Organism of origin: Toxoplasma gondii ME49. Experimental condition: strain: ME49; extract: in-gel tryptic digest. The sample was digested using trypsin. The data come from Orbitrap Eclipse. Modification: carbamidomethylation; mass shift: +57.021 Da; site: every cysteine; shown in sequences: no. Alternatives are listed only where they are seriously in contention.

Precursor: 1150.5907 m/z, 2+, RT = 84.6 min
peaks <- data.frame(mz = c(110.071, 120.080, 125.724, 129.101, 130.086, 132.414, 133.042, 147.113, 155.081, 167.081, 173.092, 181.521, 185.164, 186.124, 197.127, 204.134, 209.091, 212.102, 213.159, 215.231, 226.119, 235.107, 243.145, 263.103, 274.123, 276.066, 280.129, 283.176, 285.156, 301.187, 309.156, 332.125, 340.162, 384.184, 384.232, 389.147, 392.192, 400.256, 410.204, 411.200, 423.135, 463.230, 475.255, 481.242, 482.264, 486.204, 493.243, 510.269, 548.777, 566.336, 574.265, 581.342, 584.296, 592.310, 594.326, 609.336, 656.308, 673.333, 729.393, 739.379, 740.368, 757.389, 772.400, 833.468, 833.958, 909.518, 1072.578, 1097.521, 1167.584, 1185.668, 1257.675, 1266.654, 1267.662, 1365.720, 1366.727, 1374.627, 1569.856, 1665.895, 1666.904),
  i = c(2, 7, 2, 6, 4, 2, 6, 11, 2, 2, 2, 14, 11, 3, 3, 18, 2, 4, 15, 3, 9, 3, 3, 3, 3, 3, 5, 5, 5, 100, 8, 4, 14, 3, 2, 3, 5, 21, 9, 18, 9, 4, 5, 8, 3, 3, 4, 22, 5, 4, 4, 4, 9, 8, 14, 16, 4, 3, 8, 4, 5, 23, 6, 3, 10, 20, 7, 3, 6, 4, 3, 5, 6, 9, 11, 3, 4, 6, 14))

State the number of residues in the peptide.
21 residues long.

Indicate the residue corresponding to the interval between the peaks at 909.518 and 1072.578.
The step is 163.060; tyrosine (Y) has residue mass 163.063 and matches it.

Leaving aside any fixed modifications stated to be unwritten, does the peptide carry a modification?
No, nothing to report.

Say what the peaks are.
ion	m/z
y1 +K	147.113
y2 +G	204.134
y3 +P	301.187
y4 +V	400.256
y9	909.518
y10 +Y	1072.578
y11 +L	1185.668
y16	1665.895
b2 +LV	213.159
b4 +FD	475.255
y1-H2O	129.101
y1-NH3	130.086
y2-H2O	186.124
y3-H2O	283.176
b10-H2O	1097.521
b12-NH3	1374.627
a2	185.164
int. NAV	285.156
int. PPN	309.156
int. PQN	340.162
int. PPNT	410.204
int. PQNA	411.200
int. FDC	423.135
int. PPNTA	481.242
int. PQNAV	510.269
int. PPNTAL	594.326
int. PQNAVV	609.336
Imm-F	120.080
Imm-C(cam)	133.042

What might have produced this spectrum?
1. LVFDCPPNTALYPQNAVVPGK [0.99]

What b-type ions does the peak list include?
b2 and b4.